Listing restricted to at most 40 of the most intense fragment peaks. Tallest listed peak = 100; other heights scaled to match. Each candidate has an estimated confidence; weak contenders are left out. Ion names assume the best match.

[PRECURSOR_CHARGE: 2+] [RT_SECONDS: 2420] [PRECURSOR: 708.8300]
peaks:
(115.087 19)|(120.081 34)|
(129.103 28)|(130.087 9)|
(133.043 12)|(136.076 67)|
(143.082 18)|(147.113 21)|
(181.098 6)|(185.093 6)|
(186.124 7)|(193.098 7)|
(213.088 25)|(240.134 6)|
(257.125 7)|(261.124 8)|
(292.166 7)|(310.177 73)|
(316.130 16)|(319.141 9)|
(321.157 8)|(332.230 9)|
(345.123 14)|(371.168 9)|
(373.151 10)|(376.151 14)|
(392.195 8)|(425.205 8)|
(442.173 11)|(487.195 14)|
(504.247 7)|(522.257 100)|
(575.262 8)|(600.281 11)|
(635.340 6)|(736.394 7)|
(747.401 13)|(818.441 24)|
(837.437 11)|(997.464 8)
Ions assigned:
y1 +K: 147.11
y2 +Y: 310.18
y3 +D: 425.21
y4 +P: 522.26
y5 +I: 635.34
y6 +T: 736.39
y7 +T: 837.44
y8 +C[Carbamidomethyl]: 997.46
b2 +AA: 143.08
b4 +GG: 257.13
y1-H2O: 129.10
y1-NH3: 130.09
y2-H2O: 292.17
y4-H2O: 504.25
y10-H2O^2: 600.28
a2: 115.09
int. PD-CO: 185.09
int. PD: 213.09
int. PDY: 376.15
imm. C(cam): 133.04
imm. Y: 136.08
Possible sequences:
  AAGGYC[Carbamidomethyl]TTIPDYK	secure
Mods: carbamidomethylation on C6; Chemical formula: C62H93N15O21S; Precursor error: +4.5 ppm; Matched intensity: 68%; Bonds covered: 10 of 12; Source protein: M3 family oligoendopeptidase (HMPREF9195_00011, A0AA87THH3); Residues whose order the peaks leave open: none

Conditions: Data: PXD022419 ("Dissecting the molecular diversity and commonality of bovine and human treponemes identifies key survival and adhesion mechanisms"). The sample: organism: Treponema sp. T19; material: cell pellet. The enzyme used for digestion was trypsin. Spectra were acquired on Q Exactive.